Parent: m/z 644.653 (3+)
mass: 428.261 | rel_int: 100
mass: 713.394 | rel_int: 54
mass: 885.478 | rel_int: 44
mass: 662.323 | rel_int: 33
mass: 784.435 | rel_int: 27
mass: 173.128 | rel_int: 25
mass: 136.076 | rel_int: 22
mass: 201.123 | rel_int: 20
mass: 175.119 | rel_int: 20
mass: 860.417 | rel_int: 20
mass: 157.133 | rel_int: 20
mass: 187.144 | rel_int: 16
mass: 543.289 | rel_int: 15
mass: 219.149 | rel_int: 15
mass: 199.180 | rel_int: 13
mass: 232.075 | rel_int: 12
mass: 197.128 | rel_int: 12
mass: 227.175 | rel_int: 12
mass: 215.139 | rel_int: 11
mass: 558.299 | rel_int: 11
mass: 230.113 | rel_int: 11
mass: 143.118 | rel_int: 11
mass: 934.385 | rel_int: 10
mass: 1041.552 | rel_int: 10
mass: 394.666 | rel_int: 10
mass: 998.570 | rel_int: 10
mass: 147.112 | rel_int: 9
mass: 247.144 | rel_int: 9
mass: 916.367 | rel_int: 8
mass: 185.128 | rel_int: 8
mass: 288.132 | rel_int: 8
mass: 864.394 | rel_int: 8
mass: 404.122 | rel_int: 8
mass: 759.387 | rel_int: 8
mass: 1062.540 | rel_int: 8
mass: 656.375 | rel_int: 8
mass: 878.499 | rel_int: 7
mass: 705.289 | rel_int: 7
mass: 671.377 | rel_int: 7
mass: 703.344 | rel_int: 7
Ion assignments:
  175.119 y1
  187.144 int. TL-CO
  197.128 int. PV
  215.139 int. TL
  230.113 int. TQ
  232.075 b2
  404.122 b4
  428.261 y4
  543.289 y5
  656.375 y6
  705.289 b7
  713.394 y7
  784.435 y8
  885.478 y9
  934.385 b9
  998.570 y10
Candidates, best first:
#1 AC[+57.0215]GDSTLTQITAGLDPVGR	99%
Modified residues: carbamidomethylation on C2; Molecular formula: C79H134N24O30S; Theoretical neutral mass: 1930.9418 Da; Cleavages seen: 11 of 18; Protein: Guanine nucleotide-binding protein G(I)/G(S)/G(T) subunit beta-2 (Gnb2, P62880); Location: 24-42; Protein's organism: Mus musculus; Order not fixed by the main ion series: A1-C2, G3-D4, S5-L7, T8-Q9, P16-G18

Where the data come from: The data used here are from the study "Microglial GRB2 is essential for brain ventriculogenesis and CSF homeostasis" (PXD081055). Taxon: Mus musculus. Experimental condition: material: whole brain; genotype: wild type (Grb2 fl/fl control). The peptides result from digestion with trypsin. Which instrument and fragmentation? Q Exactive Plus and HCD.